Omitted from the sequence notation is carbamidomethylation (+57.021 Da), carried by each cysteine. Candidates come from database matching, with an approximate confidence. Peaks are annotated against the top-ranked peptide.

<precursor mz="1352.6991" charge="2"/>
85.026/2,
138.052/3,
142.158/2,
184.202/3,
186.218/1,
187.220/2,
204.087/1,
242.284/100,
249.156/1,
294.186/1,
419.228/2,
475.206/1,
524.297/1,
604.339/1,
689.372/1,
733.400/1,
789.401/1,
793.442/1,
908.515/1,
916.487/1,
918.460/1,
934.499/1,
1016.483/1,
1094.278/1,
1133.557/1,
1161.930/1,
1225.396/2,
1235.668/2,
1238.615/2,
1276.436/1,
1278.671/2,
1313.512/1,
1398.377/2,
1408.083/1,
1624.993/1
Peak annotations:
604.339 b5
793.442 y7
916.487 b8-H2O
934.499 b8
Putative IDs:
#1 VLEVYTTQPGIQFYTGNFLDGTLK (60%)
Neutral mass: 2703.384 Da

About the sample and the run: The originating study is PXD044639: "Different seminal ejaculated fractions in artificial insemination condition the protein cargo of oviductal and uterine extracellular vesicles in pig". In terms of species, the sample is from Sus scrofa domesticus. Recorded for this sample: strain: Large White x Landrace crossbred sows; time: day 6 after onset of estrus or insemination; method: Agilent 6550 Q-TOF, reversed-phase C18, positive ESI, auto MS/MS. The sample was digested using trypsin. Ions fragmented via CID.